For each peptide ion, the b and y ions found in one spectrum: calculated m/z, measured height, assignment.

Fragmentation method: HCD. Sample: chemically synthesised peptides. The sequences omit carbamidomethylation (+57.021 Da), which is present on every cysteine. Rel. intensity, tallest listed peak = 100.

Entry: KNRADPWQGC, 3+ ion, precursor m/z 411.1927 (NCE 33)
1) 179.048=100 <y1>
2) 236.070=39 <y2>
3) 243.145=1 <b2>
4) 293.159=11 <b5(2+)>
5) 341.685=7 <b6(2+)>
6) 399.246=3 <b3>
7) 434.725=15 <b7(2+)>
8) 470.283=3 <b4>
9) 498.754=5 <b8(2+)>
10) 527.265=7 <b9(2+)>
11) 585.310=60 <b5>
12) 682.363=7 <b6>
13) 868.442=8 <b7>

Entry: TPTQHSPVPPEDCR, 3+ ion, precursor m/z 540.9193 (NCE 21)
1) 175.119=1 <y1>
2) 199.108=1 <b2>
3) 326.656=2 <b6(2+)>
4) 335.150=4 <y2>
5) 338.640=1 <y5(2+)>
6) 375.182=4 <b7(2+)>
7) 387.166=100 <y6(2+)>
8) 424.717=35 <b8(2+)>
9) 473.243=12 <b9(2+)>
10) 565.273=1 <b5>
11) 652.305=3 <b6>
12) 676.272=16 <y5>
13) 711.825=1 <y12(2+)>
14) 773.325=33 <y6>
15) 848.426=45 <b8>

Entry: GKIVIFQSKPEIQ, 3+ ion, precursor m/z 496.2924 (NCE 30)
1) 147.076=100 <y1>
2) 186.124=43 <b2>
3) 260.160=13 <y2>
4) 299.208=33 <b3>
5) 329.718=3 <b6(2+)>
6) 393.747=1 <b7(2+)>
7) 398.276=68 <b4>
8) 415.224=2 <y7(2+)>
9) 486.256=36 <y4>
10) 488.759=2 <y8(2+)>
11) 511.360=78 <b5>
12) 614.351=27 <y5>
13) 614.358=27 <b11(2+)>
14) 658.429=23 <b6>
15) 670.900=7 <b12(2+)>
16) 701.383=40 <y6>
17) 715.424=1 <y12(2+)>
18) 786.487=8 <b7>
19) 829.441=11 <y7>
20) 873.519=4 <b8>
21) 976.510=3 <y8>
22) 1001.614=4 <b9>
23) 1227.710=2 <b11>

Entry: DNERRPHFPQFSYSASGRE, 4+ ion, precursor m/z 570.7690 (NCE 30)
1) 148.060=46 <y1>
2) 303.646=3 <y6(2+)>
3) 361.183=17 <y3>
4) 385.177=6 <y7(2+)>
5) 426.543=20 <b10(3+)>
6) 448.215=68 <y4>
7) 453.220=6 <b7(2+)>
8) 475.565=4 <b11(3+)>
9) 504.576=15 <b12(3+)>
10) 504.900=11 <y13(3+)>
11) 519.252=63 <y5>
12) 526.755=26 <b8(2+)>
13) 566.257=14 <y10(2+)>
14) 587.941=5 <b14(3+)>
15) 606.284=100 <y6>
16) 639.310=94 <b10(2+)>
17) 641.319=5 <y16(3+)>
18) 712.845=46 <b11(2+)>
19) 756.361=61 <b12(2+)>
20) 769.348=32 <y7>
21) 837.892=26 <b13(2+)>
22) 856.380=10 <y8>
23) 881.408=4 <b14(2+)>
24) 916.927=4 <b15(2+)>

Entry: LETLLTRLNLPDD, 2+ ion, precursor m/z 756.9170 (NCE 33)
1) 134.045=1 <y1>
2) 243.134=25 <b2>
3) 249.072=7 <y2>
4) 344.182=18 <b3>
5) 346.124=100 <y3>
6) 414.253=1 <b7(2+)>
7) 457.266=4 <b4>
8) 459.209=8 <y4>
9) 470.795=1 <b8(2+)>
10) 527.816=1 <b9(2+)>
11) 570.350=2 <b5>
12) 584.358=1 <b10(2+)>
13) 671.397=1 <b6>
14) 686.336=1 <y6>
15) 827.499=5 <b7>
16) 842.437=5 <y7>
17) 940.583=3 <b8>
18) 943.484=18 <y8>
19) 1054.625=17 <b9>
20) 1056.568=18 <y9>
21) 1167.710=30 <b10>
22) 1169.652=6 <y10>
23) 1270.700=14 <y11>
24) 1399.743=1 <y12>

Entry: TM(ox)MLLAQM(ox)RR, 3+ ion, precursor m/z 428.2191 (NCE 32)
1) 166.114=2 <y2(2+)>
2) 175.119=41 <y1>
3) 249.090=27 <b2>
4) 331.220=2 <y2>
5) 339.179=9 <y5(2+)>
6) 380.131=4 <b3>
7) 395.721=26 <y6(2+)>
8) 452.263=40 <y7(2+)>
9) 517.784=100 <y8(2+)>
10) 591.301=9 <y9(2+)>
11) 606.314=2 <y4>

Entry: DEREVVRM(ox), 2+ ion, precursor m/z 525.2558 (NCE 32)
1) 166.053=7 <y1>
2) 245.077=5 <b2>
3) 322.154=3 <y2>
4) 401.178=4 <b3>
5) 403.221=12 <y6(2+)>
6) 421.223=5 <y3>
7) 442.733=18 <b7(2+)>
8) 467.742=100 <y7(2+)>
9) 520.291=5 <y4>
10) 530.221=3 <b4>
11) 629.289=10 <b5>
12) 649.334=7 <y5>
13) 728.357=14 <b6>
14) 884.458=2 <b7>

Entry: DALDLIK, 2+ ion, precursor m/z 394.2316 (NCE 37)
1) 147.113=100 <y1>
2) 187.071=49 <b2>
3) 260.197=77 <y2>
4) 300.155=26 <b3>
5) 373.281=30 <y3>
6) 415.182=6 <b4>
7) 488.308=59 <y4>
8) 601.392=29 <y5>
9) 672.429=2 <y6>

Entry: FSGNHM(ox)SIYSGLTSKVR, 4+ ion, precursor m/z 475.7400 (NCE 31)
1) 175.119=16 <y1>
2) 235.108=18 <b2>
3) 245.161=7 <y4(2+)>
4) 274.187=8 <y2>
5) 292.129=100 <b3>
6) 295.685=23 <y5(2+)>
7) 352.227=7 <y6(2+)>
8) 380.737=15 <y7(2+)>
9) 402.282=12 <y3>
10) 424.253=32 <y8(2+)>
11) 489.314=53 <y4>
12) 498.929=10 <y13(3+)>
13) 505.785=30 <y9(2+)>
14) 555.951=15 <y15(3+)>
15) 584.961=27 <y16(3+)>
16) 590.362=92 <y5>
17) 605.843=10 <y11(2+)>
18) 703.446=11 <y6>
19) 760.468=41 <y7>
20) 847.500=52 <y8>
21) 1010.563=22 <y9>

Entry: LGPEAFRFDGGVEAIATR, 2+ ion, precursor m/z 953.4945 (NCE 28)
1) 175.119=29 <y1>
2) 347.204=4 <y3>
3) 531.325=33 <y5>
4) 688.336=7 <b13(2+)>
5) 723.854=14 <b14(2+)>
6) 755.394=46 <y14(2+)>
7) 771.415=12 <b7>
8) 868.442=7 <y16(2+)>
9) 873.479=100 <y9>
10) 988.506=6 <y10>
11) 1033.510=88 <b9>
12) 1135.574=15 <y11>
13) 1375.664=19 <b13>
14) 1446.701=6 <b14>

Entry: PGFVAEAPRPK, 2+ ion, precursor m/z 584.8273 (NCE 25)
1) 147.113=1 <y1>
2) 155.081=31 <b2>
3) 244.166=9 <y2>
4) 302.150=79 <b3>
5) 384.722=1 <y7(2+)>
6) 400.267=2 <y3>
7) 401.218=58 <b4>
8) 434.256=3 <y8(2+)>
9) 463.248=3 <b9(2+)>
10) 472.255=32 <b5>
11) 497.319=51 <y4>
12) 507.790=24 <y9(2+)>
13) 511.775=1 <b10(2+)>
14) 536.301=19 <y10(2+)>
15) 568.357=55 <y5>
16) 601.298=26 <b6>
17) 672.335=20 <b7>
18) 697.399=53 <y6>
19) 768.436=100 <y7>
20) 867.505=35 <y8>
21) 925.489=6 <b9>
22) 1014.573=11 <y9>
23) 1071.595=14 <y10>